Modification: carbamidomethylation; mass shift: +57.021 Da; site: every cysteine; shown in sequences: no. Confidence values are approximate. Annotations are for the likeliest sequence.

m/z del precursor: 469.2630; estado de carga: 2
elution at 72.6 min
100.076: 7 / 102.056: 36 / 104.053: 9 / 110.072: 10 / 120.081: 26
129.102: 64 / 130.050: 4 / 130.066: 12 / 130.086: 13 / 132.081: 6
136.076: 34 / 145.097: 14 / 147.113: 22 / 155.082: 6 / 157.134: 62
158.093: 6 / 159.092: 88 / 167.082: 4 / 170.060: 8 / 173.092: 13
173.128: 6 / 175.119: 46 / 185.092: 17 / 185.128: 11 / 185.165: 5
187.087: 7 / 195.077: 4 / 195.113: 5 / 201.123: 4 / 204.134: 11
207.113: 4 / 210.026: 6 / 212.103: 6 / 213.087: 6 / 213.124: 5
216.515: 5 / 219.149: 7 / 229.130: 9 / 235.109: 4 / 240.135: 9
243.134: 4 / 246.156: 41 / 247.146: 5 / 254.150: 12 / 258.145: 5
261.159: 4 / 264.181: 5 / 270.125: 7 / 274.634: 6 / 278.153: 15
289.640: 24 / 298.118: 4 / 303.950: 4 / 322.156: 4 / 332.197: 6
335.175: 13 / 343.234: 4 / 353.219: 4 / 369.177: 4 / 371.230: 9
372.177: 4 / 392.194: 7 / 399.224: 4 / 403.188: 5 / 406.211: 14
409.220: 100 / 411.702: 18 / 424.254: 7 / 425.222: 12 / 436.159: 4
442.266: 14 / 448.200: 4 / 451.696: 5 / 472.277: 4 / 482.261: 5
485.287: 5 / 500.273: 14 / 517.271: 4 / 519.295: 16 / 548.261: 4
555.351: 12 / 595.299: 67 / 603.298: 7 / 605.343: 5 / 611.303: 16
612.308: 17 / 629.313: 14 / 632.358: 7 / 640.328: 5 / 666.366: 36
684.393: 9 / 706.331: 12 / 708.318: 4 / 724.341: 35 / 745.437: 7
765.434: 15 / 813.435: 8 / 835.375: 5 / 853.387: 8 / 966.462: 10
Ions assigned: y_1+ +K 147.113; y_2+ +G 204.134; y_3+ +M 335.175; y_4+ +A 406.211; y_5+ +L 519.295; y_6+ +F 666.366; y_7+ +V 765.434; b_2+ +AT 173.092; y_1-H2O+ 129.102; y_1-NH3+ 130.086; b_2-H2O+ 155.082; b_3-H2O+ 254.150; a_2+ 145.097; Imm-M 104.053; Imm-F 120.081
Plausible peptides:
* ATVFLAMGK: 99%
Molecular formula: C43H72N10O11S; Calculated mass: 936.5103 Da; Matched intensity: 21%; Bonds covered: 7 of 8; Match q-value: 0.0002; Taxon: Mus musculus; Residues whose order the peaks leave open: A1-T2
Likely co-fragmented peptide: AIKELEEWYAR (3+, m/z 469.92): y_1+ 175.119; b_2+ 185.128; y_2+ 246.156; y_3+ 409.220; b_4+ 442.266; b_5+ 555.351; y_4+ 595.299; b_6+ 684.393; y_5+ 724.341; b_7+ 813.435; y_6+ 853.387; y_7+ 966.462

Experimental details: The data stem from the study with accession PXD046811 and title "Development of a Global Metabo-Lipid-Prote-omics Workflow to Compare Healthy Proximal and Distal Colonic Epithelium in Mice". The sample originates from Mus musculus. Recorded for this sample: genotype: wild type; health: healthy. The peptides result from digestion with trypsin. The peptide ions were fragmented by HCD; the mass spectrometer was Q Exactive HF-X.